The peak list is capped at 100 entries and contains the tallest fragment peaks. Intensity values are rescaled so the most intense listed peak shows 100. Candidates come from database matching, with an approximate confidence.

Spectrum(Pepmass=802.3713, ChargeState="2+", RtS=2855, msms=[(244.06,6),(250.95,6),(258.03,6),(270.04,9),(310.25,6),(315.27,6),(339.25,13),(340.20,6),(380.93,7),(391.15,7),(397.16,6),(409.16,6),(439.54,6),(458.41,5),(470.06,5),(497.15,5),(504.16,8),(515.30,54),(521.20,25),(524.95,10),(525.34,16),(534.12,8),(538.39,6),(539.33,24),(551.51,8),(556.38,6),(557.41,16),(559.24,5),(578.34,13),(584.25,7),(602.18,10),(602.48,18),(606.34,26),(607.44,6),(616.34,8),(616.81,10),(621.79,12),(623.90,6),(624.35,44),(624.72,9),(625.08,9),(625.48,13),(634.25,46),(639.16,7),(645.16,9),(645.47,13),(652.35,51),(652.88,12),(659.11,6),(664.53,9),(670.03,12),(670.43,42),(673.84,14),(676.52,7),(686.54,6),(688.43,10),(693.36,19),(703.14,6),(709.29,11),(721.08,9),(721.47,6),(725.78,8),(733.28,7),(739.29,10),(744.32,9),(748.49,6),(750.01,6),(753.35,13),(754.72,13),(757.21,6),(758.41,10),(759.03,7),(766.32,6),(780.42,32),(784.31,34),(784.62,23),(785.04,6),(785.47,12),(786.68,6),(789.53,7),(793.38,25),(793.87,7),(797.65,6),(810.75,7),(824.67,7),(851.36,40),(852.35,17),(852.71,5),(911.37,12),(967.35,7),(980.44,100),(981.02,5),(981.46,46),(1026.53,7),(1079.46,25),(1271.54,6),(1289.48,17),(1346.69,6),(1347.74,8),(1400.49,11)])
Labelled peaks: y6 (578.34), y7 +D (693.36), y8 +S (780.42), y9 +A (851.36), y10 +E (980.44), y11 +V (1079.46), y13++ +PL (645.47), y14 +G (1346.69), y14++ (673.84), y15++ +A (709.29), b3 +GEA (258.03), b6 +GPL (525.34), b7 +V (624.35), b8 +E (753.35), b10 +AS (911.37), b11 +D (1026.53), b15 (1400.49), b7-H2O (606.34), precursor-H2O++ (793.38), b7-H2O isotope (607.44), y9 isotope (852.35)
Candidate peptides:
#1 GEAGPLVEASDSSAEGK [very high, 99%]
Modifications: none; Calculated mass: 1602.7373 Da; Error: -5.8 ppm; Explained intensity: 34%; Bond coverage: 10 of 16; Protein match: ACB domain-containing protein (AB1Y20_017153, A0AB34IBQ0); Location: 189-205; Species: Prymnesium parvum; Order not fixed by the main ion series: G1-E2, P5-L6, S12-E15, G16-K17

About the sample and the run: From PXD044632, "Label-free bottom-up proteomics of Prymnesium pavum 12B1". Organism: Prymnesium parvum. Experimental condition: strain: 12B1; material: lyophilized cell pellet; extract: tryptic peptides (urea/SDS lysate). Digested with trypsin. The fragmentation method was CID, and the measurements were made on Orbitrap Fusion. Fragment masses are of low resolution, good to about 0.5 m/z.